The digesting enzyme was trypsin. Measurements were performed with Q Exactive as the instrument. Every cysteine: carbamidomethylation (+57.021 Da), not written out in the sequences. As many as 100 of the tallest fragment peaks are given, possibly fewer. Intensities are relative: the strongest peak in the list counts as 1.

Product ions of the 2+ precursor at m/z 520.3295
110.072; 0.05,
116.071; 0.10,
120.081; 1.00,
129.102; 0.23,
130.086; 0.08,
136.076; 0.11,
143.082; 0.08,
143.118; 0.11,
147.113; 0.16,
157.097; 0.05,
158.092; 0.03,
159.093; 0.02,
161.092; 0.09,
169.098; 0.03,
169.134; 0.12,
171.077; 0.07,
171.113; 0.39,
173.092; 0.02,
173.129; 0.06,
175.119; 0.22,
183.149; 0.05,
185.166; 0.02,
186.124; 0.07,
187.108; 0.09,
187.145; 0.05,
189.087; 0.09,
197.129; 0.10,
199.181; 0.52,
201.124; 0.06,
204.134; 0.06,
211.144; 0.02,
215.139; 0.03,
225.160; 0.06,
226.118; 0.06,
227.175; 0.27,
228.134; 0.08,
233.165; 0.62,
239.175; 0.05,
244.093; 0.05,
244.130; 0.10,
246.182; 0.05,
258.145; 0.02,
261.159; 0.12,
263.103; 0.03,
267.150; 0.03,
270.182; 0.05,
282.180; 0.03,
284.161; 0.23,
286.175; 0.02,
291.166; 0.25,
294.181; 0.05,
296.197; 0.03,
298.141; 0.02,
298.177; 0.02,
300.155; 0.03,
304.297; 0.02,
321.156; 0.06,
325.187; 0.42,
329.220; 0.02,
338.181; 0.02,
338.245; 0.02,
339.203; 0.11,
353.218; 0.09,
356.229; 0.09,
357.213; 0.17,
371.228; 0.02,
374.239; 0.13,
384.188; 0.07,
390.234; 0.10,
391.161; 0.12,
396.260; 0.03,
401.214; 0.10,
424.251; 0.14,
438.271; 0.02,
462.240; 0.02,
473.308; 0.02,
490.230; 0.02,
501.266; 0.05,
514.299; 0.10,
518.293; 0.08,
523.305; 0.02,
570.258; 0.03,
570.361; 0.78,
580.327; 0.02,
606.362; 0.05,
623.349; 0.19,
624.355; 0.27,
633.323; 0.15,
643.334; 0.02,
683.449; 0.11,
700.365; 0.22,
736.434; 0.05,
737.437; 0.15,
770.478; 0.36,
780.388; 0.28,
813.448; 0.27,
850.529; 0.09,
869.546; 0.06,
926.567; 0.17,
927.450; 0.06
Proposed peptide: LGVSLPVQVK (0.99)
Formula: C48H86N12O13
Calculated mass: 1038.6437 Da
Intensity explained: 32%
Backbone bonds with an ion: 9 of 9
Stretches of unproven order: none
Fragment ions: y1-H2O 129.102 | y1-NH3 130.086 | a2 143.118 | y1 147.113 | b2 171.113 | int GVS-H2O 226.118 | int GVS 244.130 | y2 246.182 | b3 270.182 | int SLP 298.177 | int PVQ 325.187 | a4 329.220 | b4-H2O 339.203 | y3-H2O 356.229 | b4 357.213 | y3 374.239 | int LPVQ 438.271 | y4 473.308 | y5 570.361 | y6 683.449 | y7 770.478 | y8 869.546 | y9 926.567